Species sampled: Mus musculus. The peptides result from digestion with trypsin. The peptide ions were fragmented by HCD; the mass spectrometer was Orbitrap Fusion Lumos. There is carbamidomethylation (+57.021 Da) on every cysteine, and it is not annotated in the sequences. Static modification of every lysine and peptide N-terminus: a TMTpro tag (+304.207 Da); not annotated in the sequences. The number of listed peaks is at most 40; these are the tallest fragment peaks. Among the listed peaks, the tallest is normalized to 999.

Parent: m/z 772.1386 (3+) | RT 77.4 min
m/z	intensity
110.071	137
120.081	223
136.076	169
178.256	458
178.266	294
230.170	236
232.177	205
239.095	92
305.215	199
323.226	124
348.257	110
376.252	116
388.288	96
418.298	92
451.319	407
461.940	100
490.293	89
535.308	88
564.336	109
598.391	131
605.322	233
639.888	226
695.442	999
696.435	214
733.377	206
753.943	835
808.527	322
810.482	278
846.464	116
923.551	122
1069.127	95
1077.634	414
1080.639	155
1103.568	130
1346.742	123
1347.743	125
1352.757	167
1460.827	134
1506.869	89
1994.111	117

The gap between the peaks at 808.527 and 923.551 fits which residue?
Peak-to-peak difference 115.024; matches aspartate (D), residue mass 115.027.

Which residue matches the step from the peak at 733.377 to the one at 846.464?
The peaks are 113.087 apart, matching leucine or isoleucine (L/I) with residue mass 113.084.

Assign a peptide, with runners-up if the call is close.
ANDQLKIDIPFK
Probability correct: 99%

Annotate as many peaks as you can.
120.081 [F immonium] | 305.215 [cleaved tag] | 348.257 [a1] | 376.252 [b1] | 451.319 [y1] | 490.293 [b2] | 598.391 [y2] | 605.322 [b3] | 639.888 [b6++] | 695.442 [y3] | 696.435 [b7++] | 733.377 [b4] | 753.943 [b8++] | 808.527 [y4] | 810.482 [b9++] | 846.464 [b5] | 923.551 [y5] | 1506.869 [b8]